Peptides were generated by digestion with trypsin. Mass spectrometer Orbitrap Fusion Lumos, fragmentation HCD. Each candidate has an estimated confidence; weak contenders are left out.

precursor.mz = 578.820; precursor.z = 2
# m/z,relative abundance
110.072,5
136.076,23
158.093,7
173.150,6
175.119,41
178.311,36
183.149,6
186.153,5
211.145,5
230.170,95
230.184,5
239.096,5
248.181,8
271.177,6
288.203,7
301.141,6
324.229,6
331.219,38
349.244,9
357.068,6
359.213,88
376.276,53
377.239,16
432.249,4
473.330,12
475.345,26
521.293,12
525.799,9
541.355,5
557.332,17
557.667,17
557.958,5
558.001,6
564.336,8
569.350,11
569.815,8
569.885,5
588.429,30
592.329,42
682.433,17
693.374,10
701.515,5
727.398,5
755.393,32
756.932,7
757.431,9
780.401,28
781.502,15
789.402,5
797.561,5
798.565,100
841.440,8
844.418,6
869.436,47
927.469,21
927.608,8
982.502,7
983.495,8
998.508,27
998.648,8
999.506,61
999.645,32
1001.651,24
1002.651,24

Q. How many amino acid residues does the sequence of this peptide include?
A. It contains 8 residues.

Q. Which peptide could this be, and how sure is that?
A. {"(+229.16)-FSGAYNLR": "99%"}

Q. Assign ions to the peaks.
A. 136.076 (immonium Y); 158.093 (y1-NH3); 175.119 (y1); 230.170 (cleaved tag); 271.177 (y2-NH3); 288.203 (y2); 349.244 (a1); 377.239 (b1); 521.293 (b3); 564.336 (a4); 569.815 (prec-H2O 2+); 592.329 (b4); 693.374 (y6); 727.398 (a5); 755.393 (b5); 780.401 (y7); 841.440 (a6); 869.436 (b6)

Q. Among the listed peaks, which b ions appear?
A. b1, b3, b4, b5 and b6.